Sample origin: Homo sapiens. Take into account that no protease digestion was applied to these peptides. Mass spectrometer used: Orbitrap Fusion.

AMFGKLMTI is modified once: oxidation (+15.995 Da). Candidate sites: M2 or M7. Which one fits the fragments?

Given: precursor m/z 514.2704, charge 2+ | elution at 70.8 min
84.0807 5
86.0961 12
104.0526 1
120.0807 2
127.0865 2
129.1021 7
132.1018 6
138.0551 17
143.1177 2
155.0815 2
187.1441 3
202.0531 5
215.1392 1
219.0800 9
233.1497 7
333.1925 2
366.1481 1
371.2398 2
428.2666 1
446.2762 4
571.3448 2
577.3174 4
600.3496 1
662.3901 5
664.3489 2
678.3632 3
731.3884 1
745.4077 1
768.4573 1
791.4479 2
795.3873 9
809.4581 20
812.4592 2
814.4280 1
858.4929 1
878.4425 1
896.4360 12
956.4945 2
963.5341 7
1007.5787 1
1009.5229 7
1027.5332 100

The ion evidence from b2 at 219.0800, y6 at 662.3901 and y7 at 809.4581 matches a modified M2 and not a modification on M7. The modification is placed on M2, which gives AM(ox)FGKLMTI.

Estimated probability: 0.99
Ion assignments: 84.0807 = immonium K-NH3, 86.0961 = immonium L/I, 104.0526 = immonium M, 120.0807 = immonium F, 132.1018 = y1, 155.0815 = b2-CH4SO, 215.1392 = y2-H2O, 219.0800 = b2, 233.1497 = y2, 333.1925 = internal FGK, 366.1481 = b3, 446.2762 = internal FGKL, 600.3496 = b6-CH4SO, 662.3901 = y6, 664.3489 = b6, 731.3884 = b7-CH4SO, 791.4479 = y7-H2O, 795.3873 = b7, 809.4581 = y7, 896.4360 = b8, 956.4945 = y8, 1027.5332 = p